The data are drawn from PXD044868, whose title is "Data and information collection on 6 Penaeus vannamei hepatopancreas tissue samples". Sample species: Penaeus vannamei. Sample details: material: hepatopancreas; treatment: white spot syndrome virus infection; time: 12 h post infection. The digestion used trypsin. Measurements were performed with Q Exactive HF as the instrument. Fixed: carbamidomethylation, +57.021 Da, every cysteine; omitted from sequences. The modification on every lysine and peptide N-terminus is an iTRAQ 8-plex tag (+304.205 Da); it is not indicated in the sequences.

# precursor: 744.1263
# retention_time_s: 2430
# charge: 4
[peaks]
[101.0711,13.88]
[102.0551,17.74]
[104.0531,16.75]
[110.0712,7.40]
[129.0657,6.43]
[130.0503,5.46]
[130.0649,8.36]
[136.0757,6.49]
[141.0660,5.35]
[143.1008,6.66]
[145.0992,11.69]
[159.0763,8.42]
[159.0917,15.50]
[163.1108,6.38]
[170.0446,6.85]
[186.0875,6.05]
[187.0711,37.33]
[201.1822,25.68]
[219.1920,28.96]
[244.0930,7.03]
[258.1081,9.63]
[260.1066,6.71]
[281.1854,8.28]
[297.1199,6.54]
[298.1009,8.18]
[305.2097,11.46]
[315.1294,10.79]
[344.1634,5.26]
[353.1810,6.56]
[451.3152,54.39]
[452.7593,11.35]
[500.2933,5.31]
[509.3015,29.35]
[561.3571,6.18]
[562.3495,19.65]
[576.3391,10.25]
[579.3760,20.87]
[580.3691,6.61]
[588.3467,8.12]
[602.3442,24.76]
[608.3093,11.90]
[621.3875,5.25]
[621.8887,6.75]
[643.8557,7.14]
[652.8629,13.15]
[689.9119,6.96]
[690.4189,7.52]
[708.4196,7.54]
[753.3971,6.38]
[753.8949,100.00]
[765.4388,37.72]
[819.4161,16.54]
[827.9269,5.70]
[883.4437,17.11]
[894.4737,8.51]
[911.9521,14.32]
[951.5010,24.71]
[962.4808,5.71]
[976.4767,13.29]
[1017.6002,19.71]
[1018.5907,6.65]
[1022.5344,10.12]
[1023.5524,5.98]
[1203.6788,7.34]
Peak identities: 753.8949 b10^2, 451.3152 y1, 765.4388 y4, 187.0711 internal-GE, 509.3015 b6^2, 602.3442 b7^2, 951.5010 y6, 579.3760 y2, 1017.6002 b6, 562.3495 y2-NH3, 102.0551 imm E, 883.4437 b12^2, 104.0531 imm M, 819.4161 b11^2, 159.0917 imm W, 911.9521 b13^2, 101.0711 imm Q, 976.4767 b14^2, 652.8629 b8^2, 305.2097 intact tag, 452.7593 b5^2, 315.1294 internal-QGE, 576.3391 b2, 1022.5344 y7, 258.1081 internal-EQ, 894.4737 y5, 159.0763 internal-GE-CO, 708.4196 y3, 1203.6788 b7, 643.8557 b8-H2O^2, 244.0930 internal-GEG, 260.1066 internal-MQ, 297.1199 internal-QGE-H2O, 129.0657 internal-AG, 186.0875 internal-QG, 500.2933 b6-H2O^2
Candidate peptides:
* RDNLTLWTSDMQGEAGEGEQK | firm, 99%
Modifications: only the fixed ones
Bond coverage: 16 of 20
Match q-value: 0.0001
Residues whose order the peaks leave open: R1-D2, N3-T5, S9-D10